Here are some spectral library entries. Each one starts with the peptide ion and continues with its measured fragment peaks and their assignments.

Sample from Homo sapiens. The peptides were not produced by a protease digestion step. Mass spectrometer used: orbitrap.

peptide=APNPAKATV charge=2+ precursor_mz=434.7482
70.066 (I=8793) <imm(P)>
72.081 (I=2644) <imm(V)>
74.061 (I=856) <imm(T)>
84.045 (I=581)
84.081 (I=1854) <imm(K-NH3)>
86.097 (I=2478)
87.056 (I=4326) <imm(N)>
102.055 (I=236)
105.738 (I=194)
107.049 (I=239)
110.072 (I=816)
112.087 (I=304)
115.086 (I=472)
118.086 (I=1450) <y1>
120.081 (I=745)
129.102 (I=2768)
132.102 (I=659)
136.075 (I=1855)
141.102 (I=4089) <a2>
165.054 (I=295)
169.097 (I=2614) <b2>
173.092 (I=228) <internal AT>
182.081 (I=539)
184.108 (I=1299) <internal PN-CO>
200.138 (I=569) <internal AK>
201.122 (I=220) <y2-H2O>
212.103 (I=5878) <internal PN>
219.134 (I=978) <y2>
254.160 (I=1211)
265.128 (I=361) <b3-H2O>
266.112 (I=989) <b3-NH3>
272.172 (I=1435)
281.161 (I=285) <b6-H2O++>
283.138 (I=934) <b3>
297.191 (I=1621) <internal PAK>
298.674 (I=197)
299.172 (I=439)
312.670 (I=207)
325.443 (I=304)
326.691 (I=252)
333.155 (I=856)
333.675 (I=691)
350.218 (I=431)
368.229 (I=2080) <internal PAKA>
390.224 (I=219) <y8-H2O++>
390.715 (I=242) <y8-NH3++>
411.233 (I=480) <internal NPAK>
418.208 (I=325)
418.265 (I=1054) <y4>
422.208 (I=188)
425.732 (I=529)
451.264 (I=540)
464.260 (I=258)
469.276 (I=1252) <internal PAKAT>
482.269 (I=1067)
487.287 (I=224)
489.301 (I=527) <y5>
507.252 (I=208)
568.350 (I=1124) <y6-H2O>
583.316 (I=601)
586.356 (I=9999) <y6>
632.341 (I=242)
700.397 (I=1545) <y7>
797.450 (I=4990) <y8>
Probability correct: 0.99

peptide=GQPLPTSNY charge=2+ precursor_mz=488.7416
70.064 (I=3784) <imm(P)>
72.081 (I=1471)
74.061 (I=300) <imm(T)>
84.045 (I=954) <imm(Q-NH3)>
84.081 (I=695)
86.097 (I=2300) <imm(L/I)>
87.056 (I=976) <imm(N)>
101.071 (I=487) <imm(Q)>
110.072 (I=316)
115.087 (I=575)
120.081 (I=1090)
129.066 (I=2425)
129.102 (I=931)
136.076 (I=6928) <imm(Y)>
141.066 (I=1168)
149.104 (I=6425)
152.034 (I=1636)
158.092 (I=627) <a2>
159.113 (I=1618)
165.055 (I=1706)
169.061 (I=6205) <b2-NH3>
171.113 (I=1209) <internal PT-CO>
181.097 (I=465) <internal PT-H2O>
182.081 (I=3069) <y1>
183.149 (I=3322) <internal PL-CO>
186.087 (I=9999) <b2>
187.108 (I=644)
199.108 (I=1758) <internal PT>
202.082 (I=1373) <internal SN>
211.144 (I=2793) <internal PL>
233.093 (I=328)
250.119 (I=737)
254.149 (I=1609)
261.086 (I=307)
262.071 (I=381)
268.129 (I=1374) <internal PTS-H2O>
279.098 (I=693) <y2-NH3>
283.140 (I=2462) <b3>
286.139 (I=643) <internal PTS>
296.123 (I=837) <y2>
320.124 (I=1561)
351.202 (I=296)
366.129 (I=914) <y3-NH3>
368.231 (I=359) <a4>
382.173 (I=846)
383.157 (I=1529) <y3>
391.233 (I=386)
396.224 (I=759) <b4>
400.181 (I=1644) <internal PTSN>
401.166 (I=1588)
409.244 (I=867) <internal PLPT>
484.200 (I=309) <y4>
536.234 (I=1228)
546.222 (I=384)
563.249 (I=734) <y5-H2O>
564.228 (I=1350) <y5-NH3>
575.281 (I=315)
581.257 (I=7944) <y5>
670.284 (I=796)
774.372 (I=318) <y7-NH3>
791.396 (I=861) <y7>
833.352 (I=340)
877.435 (I=3945)
999.776 (I=312)
Probability correct: 0.99

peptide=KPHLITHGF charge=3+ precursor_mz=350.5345
84.044 (I=419)
84.081 (I=9999) <imm(K-NH3)>
86.097 (I=7533) <imm(L/I)>
110.071 (I=6259) <imm(H)>
116.070 (I=310)
120.081 (I=4436) <imm(F)>
122.081 (I=1180)
129.102 (I=958)
132.102 (I=1166)
136.075 (I=871)
138.066 (I=454)
141.091 (I=1848)
159.599 (I=488)
166.061 (I=663)
166.086 (I=1457) <y1>
177.102 (I=468)
195.087 (I=447) <internal HG>
199.181 (I=184)
207.123 (I=384) <internal PH-CO>
209.127 (I=444) <b2-NH3>
211.118 (I=245) <internal TH-CO>
221.047 (I=2780)
223.108 (I=798) <y2>
223.155 (I=316) <internal HL-CO>
226.154 (I=505) <b2>
234.055 (I=959)
235.119 (I=2353) <internal PH>
239.114 (I=1426) <internal TH>
247.062 (I=316)
251.149 (I=594) <internal HL>
252.065 (I=553)
261.494 (I=586)
262.012 (I=185)
270.825 (I=368)
272.684 (I=190)
287.676 (I=319)
292.096 (I=2763)
293.104 (I=590)
301.673 (I=331)
330.185 (I=435)
336.202 (I=485)
345.201 (I=215) <b3-H2O>
346.187 (I=441) <b3-NH3>
348.200 (I=202) <internal PHL>
352.196 (I=407) <internal ITH>
360.167 (I=1620) <y3>
363.211 (I=407) <b3>
376.690 (I=257)
378.710 (I=237)
387.715 (I=290)
388.229 (I=219)
396.745 (I=253)
402.229 (I=185)
412.724 (I=1501) <y7++>
417.718 (I=191)
459.270 (I=492) <b4-NH3>
461.215 (I=750) <y4>
465.281 (I=267) <internal HLIT>
497.145 (I=408)
544.326 (I=229)
574.294 (I=682) <y5>
687.377 (I=1166) <y6>
769.407 (I=318)
824.445 (I=205) <y7>
Probability correct: 0.99

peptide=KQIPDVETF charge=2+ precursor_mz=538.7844
84.045 (I=1754) <imm(E-H2O)>
84.081 (I=2281) <imm(K-NH3)>
86.097 (I=9682) <imm(L/I)>
87.056 (I=834)
88.040 (I=1968) <imm(D)>
101.071 (I=1584) <imm(Q)>
102.055 (I=2032) <imm(E)>
110.071 (I=2394)
120.081 (I=7138) <imm(F)>
124.038 (I=461)
129.102 (I=2448)
131.082 (I=418)
136.076 (I=4362)
155.118 (I=1711)
165.054 (I=2331)
166.086 (I=5136) <y1>
182.081 (I=3520)
183.113 (I=1719)
185.091 (I=533)
197.165 (I=507)
200.139 (I=9999)
213.087 (I=1542)
219.149 (I=1193)
228.135 (I=1677)
229.117 (I=515)
233.127 (I=525)
237.122 (I=490)
242.149 (I=494)
249.123 (I=524) <y2-H2O>
253.093 (I=904)
257.160 (I=471) <b2>
267.135 (I=2961) <y2>
292.139 (I=1143)
312.155 (I=1515) <internal PDV>
333.122 (I=1468)
342.250 (I=470) <a3>
343.160 (I=474)
352.234 (I=1162) <b3-H2O>
356.114 (I=452)
364.123 (I=438)
370.246 (I=2658) <b3>
394.626 (I=472)
407.168 (I=1999)
421.152 (I=1061)
425.169 (I=625)
434.169 (I=2793)
435.297 (I=1782)
441.198 (I=1854) <internal PDVE>
448.180 (I=469)
466.179 (I=1149)
499.124 (I=609)
582.325 (I=995) <b5>
588.239 (I=5234)
681.390 (I=1095) <b6>
689.309 (I=633) <y6-H2O>
697.344 (I=660)
711.217 (I=436)
717.302 (I=458)
735.313 (I=749)
810.428 (I=2276) <b7>
811.649 (I=423)
838.273 (I=414)
850.335 (I=428)
975.343 (I=1581)
Probability correct: 0.99

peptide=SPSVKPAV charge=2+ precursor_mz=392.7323
56.050 (I=499)
60.045 (I=1194) <a1>
70.066 (I=8505) <imm(P)>
74.061 (I=1716)
84.045 (I=977)
84.081 (I=956) <imm(K-NH3)>
86.097 (I=2304)
102.055 (I=210)
107.049 (I=243)
110.071 (I=409)
116.070 (I=287)
118.086 (I=954) <y1>
120.081 (I=595)
127.086 (I=108)
129.102 (I=5097)
132.102 (I=350)
136.076 (I=1792)
141.102 (I=551) <internal PA-CO>
143.155 (I=1521)
149.023 (I=255)
155.081 (I=188)
157.097 (I=4970) <a2>
159.112 (I=305) <internal SV-CO>
165.054 (I=290)
167.081 (I=112) <b2-H2O>
169.097 (I=984) <internal PA>
182.081 (I=295)
185.092 (I=3364) <b2>
187.108 (I=173) <internal SV>
189.122 (I=260) <y2>
218.691 (I=123)
239.106 (I=186)
254.114 (I=416) <b3-H2O>
272.123 (I=312) <b3>
276.678 (I=116)
284.160 (I=242) <internal PSV>
286.176 (I=3752) <y3>
290.675 (I=457)
297.193 (I=326) <internal KPA>
315.204 (I=405) <internal SVK>
320.830 (I=222)
325.186 (I=288) <b7-H2O++>
326.214 (I=144)
334.192 (I=249) <b7++>
338.840 (I=152)
340.208 (I=134) <y7-H2O++>
343.201 (I=109)
353.181 (I=133) <b4-H2O>
364.819 (I=125)
396.259 (I=148) <y4-H2O>
412.253 (I=460) <internal PSVK>
414.271 (I=1642) <y4>
483.292 (I=411)
513.338 (I=991) <y5>
537.823 (I=323)
582.354 (I=246) <y6-H2O>
598.353 (I=141)
600.369 (I=3122) <y6>
610.355 (I=206)
629.371 (I=143)
667.371 (I=127) <b7>
679.132 (I=371)
697.423 (I=9999) <y7>
766.444 (I=295)
Probability correct: 0.99